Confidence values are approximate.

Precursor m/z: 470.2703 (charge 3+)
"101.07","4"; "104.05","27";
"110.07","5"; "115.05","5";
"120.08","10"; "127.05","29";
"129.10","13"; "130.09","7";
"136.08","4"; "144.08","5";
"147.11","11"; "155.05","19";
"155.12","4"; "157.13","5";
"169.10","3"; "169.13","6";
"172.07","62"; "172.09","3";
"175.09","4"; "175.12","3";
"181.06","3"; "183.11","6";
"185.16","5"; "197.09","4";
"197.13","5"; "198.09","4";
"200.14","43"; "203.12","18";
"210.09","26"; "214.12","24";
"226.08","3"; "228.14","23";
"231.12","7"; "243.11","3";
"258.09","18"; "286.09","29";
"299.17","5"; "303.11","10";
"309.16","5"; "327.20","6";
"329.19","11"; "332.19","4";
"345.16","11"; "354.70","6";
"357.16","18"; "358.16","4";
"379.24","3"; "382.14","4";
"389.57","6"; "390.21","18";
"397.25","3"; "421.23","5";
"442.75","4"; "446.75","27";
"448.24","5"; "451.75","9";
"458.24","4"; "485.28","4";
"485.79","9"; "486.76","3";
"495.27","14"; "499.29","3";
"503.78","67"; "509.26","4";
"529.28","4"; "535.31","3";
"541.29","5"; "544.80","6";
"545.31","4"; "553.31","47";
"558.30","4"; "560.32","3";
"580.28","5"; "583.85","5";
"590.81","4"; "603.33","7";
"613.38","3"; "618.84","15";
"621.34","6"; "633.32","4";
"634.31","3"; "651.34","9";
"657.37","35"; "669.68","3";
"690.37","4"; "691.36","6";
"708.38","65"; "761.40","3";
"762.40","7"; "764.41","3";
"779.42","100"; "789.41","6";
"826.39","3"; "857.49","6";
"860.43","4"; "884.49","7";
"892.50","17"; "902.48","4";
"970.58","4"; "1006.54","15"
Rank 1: QNPVLSIPERQK
P(correct): 0.90
Also possible: -
Mods: none | Chemical formula: C61H105N19O19 | Precursor mass error: +4.0 ppm | Backbone bonds with an ion: 6 of 11 | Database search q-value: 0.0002 | Precursor neutral mass: 1407.789 Da | Order not shown by the fragments: Q1-N2, P3-V4, S6-I7, E9-Q11
Assigned peaks:
a1: 101.07
y1-18: 129.10
y1-17: 130.09
y1: 147.11
b2-17: 226.08
b2: 243.11
y5^2: 329.19
y10^3: 389.57
y8^2: 485.79
y4: 560.32
y10^2: 583.85
b6-18: 621.34
y5: 657.37
y7: 857.49
y8: 970.58
Apparently also in the isolation window: GNMVNLAGYRGQK, charge 3, m/z 469.91; its peaks: b2 172.07, b3 303.11, y3 332.19, y6 708.38, y7 779.42, y8 892.50, y9 1006.54

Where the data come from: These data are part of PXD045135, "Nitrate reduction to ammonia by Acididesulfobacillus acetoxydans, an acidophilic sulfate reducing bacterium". Sample source (organism): Acididesulfobacillus acetoxydans. The sample: strain: DSM 29876; material: cells; medium: anoxic basal medium with glycerol and yeast extract; time: mid-exponential phase; treatment: nitrate as electron acceptor (20 mM nitrate). Protease for the digest: trypsin. These are HCD spectra acquired on Orbitrap Exploris 480.